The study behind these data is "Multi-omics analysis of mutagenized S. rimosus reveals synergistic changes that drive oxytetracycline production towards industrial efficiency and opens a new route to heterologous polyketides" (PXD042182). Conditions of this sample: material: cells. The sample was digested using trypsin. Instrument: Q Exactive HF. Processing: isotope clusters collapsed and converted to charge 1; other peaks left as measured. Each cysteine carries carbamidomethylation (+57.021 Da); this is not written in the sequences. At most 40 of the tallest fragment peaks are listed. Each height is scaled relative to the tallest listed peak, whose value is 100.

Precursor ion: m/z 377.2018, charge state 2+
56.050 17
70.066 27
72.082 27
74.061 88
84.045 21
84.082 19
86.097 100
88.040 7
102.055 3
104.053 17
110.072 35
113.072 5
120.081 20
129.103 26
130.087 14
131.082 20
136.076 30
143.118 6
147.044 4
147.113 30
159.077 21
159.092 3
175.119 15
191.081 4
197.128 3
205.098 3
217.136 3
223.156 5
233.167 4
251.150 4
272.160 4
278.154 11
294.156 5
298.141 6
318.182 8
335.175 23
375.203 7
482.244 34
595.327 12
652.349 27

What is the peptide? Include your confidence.
TGLFGMK, firm, 99%

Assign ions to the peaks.
a1+ 74.061 | imm K-NH3 84.082 | imm L/I 86.097 | imm M 104.053 | imm F 120.081 | y1-H2O+ 129.103 | y1-NH3+ 130.087 | a2+ 131.082 | y1+ 147.113 | b2+ 159.077 | FG internal 205.098 | b3+ 272.160 | y2+ 278.154 | GLF internal 318.182 | y3+ 335.175 | GLFG internal 375.203 | y4+ 482.244 | y5+ 595.327 | y6+ 652.349

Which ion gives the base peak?
The signal at m/z 86.097 corresponds to imm L/I, namely the immonium ion of leucine or isoleucine.

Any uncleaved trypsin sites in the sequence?
Zero.

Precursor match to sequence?
Expected m/z 377.2018; deviation -0.1 ppm.